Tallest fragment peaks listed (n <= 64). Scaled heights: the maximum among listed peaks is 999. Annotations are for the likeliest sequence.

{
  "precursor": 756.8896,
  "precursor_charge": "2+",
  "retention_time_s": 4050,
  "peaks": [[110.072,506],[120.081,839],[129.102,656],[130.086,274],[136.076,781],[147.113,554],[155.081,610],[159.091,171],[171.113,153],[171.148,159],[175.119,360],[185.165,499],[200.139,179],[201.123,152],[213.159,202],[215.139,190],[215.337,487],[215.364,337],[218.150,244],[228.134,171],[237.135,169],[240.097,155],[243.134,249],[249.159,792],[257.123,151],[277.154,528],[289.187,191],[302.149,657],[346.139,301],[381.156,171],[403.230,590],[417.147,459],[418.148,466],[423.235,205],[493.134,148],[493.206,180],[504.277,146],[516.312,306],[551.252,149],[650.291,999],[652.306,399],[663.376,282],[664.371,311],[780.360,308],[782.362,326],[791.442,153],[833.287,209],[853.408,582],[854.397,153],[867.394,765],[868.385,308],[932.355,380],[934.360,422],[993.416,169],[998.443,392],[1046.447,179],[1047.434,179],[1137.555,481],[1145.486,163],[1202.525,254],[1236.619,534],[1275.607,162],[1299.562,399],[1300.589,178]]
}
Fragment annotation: {"immonium Y": 136.076, "y1": 175.119, "a2": 249.159, "b2": 277.154, "y4": 504.277, "y6": 782.362, "y7": 853.408, "y10": 1137.555, "y11": 1236.619}
Sequences that fit:
* IYVGNLAYDVTER (confidence 99%)
Modifications: none
Elemental formula: C68H105N17O22
Precursor error: +1.7 ppm
Share of listed intensity explained: 20%
Neutral mass: 1511.765 Da
Order taken from the database: I1-Y2, G4-L6, Y8-D9, V10-E12

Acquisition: Proteins were digested with trypsin. Setup: Q Exactive HF-X, HCD.